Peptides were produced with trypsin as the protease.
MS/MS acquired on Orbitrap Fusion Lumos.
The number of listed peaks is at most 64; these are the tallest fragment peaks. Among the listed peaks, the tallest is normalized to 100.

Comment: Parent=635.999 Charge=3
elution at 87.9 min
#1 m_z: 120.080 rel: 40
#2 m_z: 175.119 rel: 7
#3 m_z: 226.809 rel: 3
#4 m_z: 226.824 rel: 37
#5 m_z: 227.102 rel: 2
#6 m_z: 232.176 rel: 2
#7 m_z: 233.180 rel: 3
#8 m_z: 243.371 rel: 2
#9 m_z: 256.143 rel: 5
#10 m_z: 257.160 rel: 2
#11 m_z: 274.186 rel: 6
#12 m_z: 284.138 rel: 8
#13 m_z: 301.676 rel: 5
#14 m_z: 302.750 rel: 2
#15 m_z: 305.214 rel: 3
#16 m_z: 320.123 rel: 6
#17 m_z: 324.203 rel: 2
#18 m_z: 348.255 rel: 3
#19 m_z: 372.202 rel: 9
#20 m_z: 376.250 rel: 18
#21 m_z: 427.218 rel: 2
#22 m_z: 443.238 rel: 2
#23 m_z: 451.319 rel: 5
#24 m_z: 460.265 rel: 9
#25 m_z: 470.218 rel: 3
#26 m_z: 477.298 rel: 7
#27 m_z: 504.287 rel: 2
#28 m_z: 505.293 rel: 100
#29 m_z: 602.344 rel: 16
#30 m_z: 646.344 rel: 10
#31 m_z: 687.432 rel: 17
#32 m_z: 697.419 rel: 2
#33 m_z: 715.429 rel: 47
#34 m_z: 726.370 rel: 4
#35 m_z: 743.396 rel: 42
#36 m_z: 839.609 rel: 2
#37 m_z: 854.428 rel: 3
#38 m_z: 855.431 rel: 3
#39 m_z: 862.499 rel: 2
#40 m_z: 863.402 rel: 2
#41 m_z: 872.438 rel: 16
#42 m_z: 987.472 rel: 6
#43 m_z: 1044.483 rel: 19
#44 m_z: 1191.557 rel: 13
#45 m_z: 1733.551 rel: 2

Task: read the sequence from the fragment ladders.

The precursor sits at m/z 635.999 with charge 3+, so the neutral mass is 1904.975 Da.

Starting from water plus a proton (19.018), the y series reads from the C-terminus:
y1 175.119: +156.101 = R
y2 274.186: +99.067 = V
y3 460.265: +186.079 = W
y4 646.344: +186.079 = W
y5 743.396: +97.052 = P
y6 872.438: +129.042 = E
y7 987.472: +115.034 = D
y8 1044.483: +57.011 = G
y9 1191.557: +147.074 = F
The last y ion falls 714.43 short of MH+, which corresponds to an unassigned stretch

The b ions, taken from the N-terminus, build up from a proton (1.007):
b1 376.250: +375.243 = A with the terminal +304.21
b2 505.293: +129.043 = E
b3 602.344: +97.051 = P
b4 715.429: +113.085 = L/I
b5 862.499: +147.070 = F

The peptide matched here is [TMTpro]-AEPLFGDEPWWVR; its mass is calculated as 1904.975 Da. These steps cannot tell L from I.

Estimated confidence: 99%
Assigned peaks:
mz,ion
120.080,imm. F
175.119,y(1)
227.102,EP internal
256.143,PW-28 internal
257.160,y(2)-17
274.186,y(2)
284.138,PW internal
305.214,tag ion
320.123,FGD internal
348.255,a(1)
372.202,y(5)^2
376.250,b(1)
443.238,y(3)-17
460.265,y(3)
470.218,PWW internal
477.298,a(2)
505.293,b(2)
602.344,b(3)
646.344,y(4)
687.432,a(4)
697.419,b(4)-18
715.429,b(4)
726.370,y(5)-17
743.396,y(5)
854.428,y(6)-18
855.431,y(6)-18 M+1
862.499,b(5)
872.438,y(6)
987.472,y(7)
1044.483,y(8)
1191.557,y(9)